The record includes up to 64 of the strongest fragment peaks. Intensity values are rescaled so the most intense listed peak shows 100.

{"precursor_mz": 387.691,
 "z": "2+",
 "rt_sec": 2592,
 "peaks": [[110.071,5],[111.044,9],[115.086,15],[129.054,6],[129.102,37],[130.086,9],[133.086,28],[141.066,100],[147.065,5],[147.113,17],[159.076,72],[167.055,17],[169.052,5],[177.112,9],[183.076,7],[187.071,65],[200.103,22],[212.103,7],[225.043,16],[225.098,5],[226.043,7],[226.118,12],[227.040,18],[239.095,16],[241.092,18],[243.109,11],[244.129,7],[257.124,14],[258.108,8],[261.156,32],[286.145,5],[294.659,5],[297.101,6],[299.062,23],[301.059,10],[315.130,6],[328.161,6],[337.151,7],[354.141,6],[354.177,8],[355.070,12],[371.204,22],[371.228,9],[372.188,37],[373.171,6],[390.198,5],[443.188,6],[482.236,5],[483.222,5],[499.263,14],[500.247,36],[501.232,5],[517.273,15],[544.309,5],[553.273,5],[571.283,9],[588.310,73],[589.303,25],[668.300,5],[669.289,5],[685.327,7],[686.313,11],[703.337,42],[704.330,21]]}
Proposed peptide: ADAQQNK (prob. 0.95)
PTMs: none | Chemical formula: C30H51N11O13 | Calculated monoisotopic mass: 773.3668 Da | Backbone bonds with an ion: 5 of 6 | Protein: Immunoglobulin G-binding protein A (spa, P38507) | Location: 93-99 | Organism: Staphylococcus aureus | Order taken from the database: none
Marked peaks: 129.102 is y1-H2O; 130.086 is y1-NH3; 147.113 is y1; 159.076 is a2; 187.071 is b2; 200.103 is internal AQ; 243.109 is internal QN; 244.129 is y2-NH3; 257.124 is internal QQ; 258.108 is b3; 261.156 is y2; 286.145 is y5-NH3^2; 294.659 is y5^2; 315.130 is internal DAQ; 328.161 is internal AQQ; 371.204 is y3-H2O; 372.188 is y3-NH3; 443.188 is internal DAQQ; 499.263 is y4-H2O; 500.247 is y4-NH3; 517.273 is y4; 571.283 is y5-NH3; 588.310 is y5; 685.327 is y6-H2O; 686.313 is y6-NH3; 703.337 is y6

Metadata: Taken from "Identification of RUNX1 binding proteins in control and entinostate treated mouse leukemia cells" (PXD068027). The sample was obtained from Mus musculus. Experimental condition: strain: CM+ leukemia cells (Cbfb+/56M, Mx1-Cre+), mixed C57BL/6;129S background; material: leukemia cells, nuclear lysate; health: acute myeloid leukemia; treatment: entinostat; time: 24 h; extract: anti-RUNX1 immunoprecipitation. Proteins were subjected to digestion with trypsin. Fragmentation was carried out by HCD, with Orbitrap Fusion Lumos as the instrument.